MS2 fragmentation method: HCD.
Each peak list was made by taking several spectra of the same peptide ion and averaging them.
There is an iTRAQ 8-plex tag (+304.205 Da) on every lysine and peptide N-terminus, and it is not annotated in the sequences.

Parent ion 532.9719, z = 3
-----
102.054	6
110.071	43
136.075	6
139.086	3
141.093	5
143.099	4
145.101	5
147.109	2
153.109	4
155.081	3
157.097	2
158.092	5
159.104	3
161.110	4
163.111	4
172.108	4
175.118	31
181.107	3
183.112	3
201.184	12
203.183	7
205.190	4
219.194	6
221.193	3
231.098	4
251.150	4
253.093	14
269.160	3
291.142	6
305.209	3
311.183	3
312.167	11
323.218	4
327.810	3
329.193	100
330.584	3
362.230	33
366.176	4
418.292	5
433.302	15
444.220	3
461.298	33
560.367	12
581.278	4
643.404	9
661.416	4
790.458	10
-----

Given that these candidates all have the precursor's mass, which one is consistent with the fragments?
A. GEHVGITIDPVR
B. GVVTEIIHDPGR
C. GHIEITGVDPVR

Which one? B, GVVTEIIHDPGR. Ion matches (b and y): 2 for A, 10 for B and 2 for C.

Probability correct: 0.99
Matched peaks: y_1 = 175.118, y_3 = 329.193, y_4 = 444.220, y_5 = 581.278, y_5^2 = 291.142, b_1 = 362.230, b_2 = 461.298, b_3 = 560.367, b_4 = 661.416, b_5 = 790.458, y_1-17 = 158.092, y_3-18 = 311.183, y_3-17 = 312.167, b_4-18 = 643.404, a_2 = 433.302, internal PG = 155.081, internal TE = 231.098, internal IH = 251.150, internal HD = 253.093, internal IHD = 366.176, imm. E = 102.054, imm. H = 110.071, cleaved tag = 305.209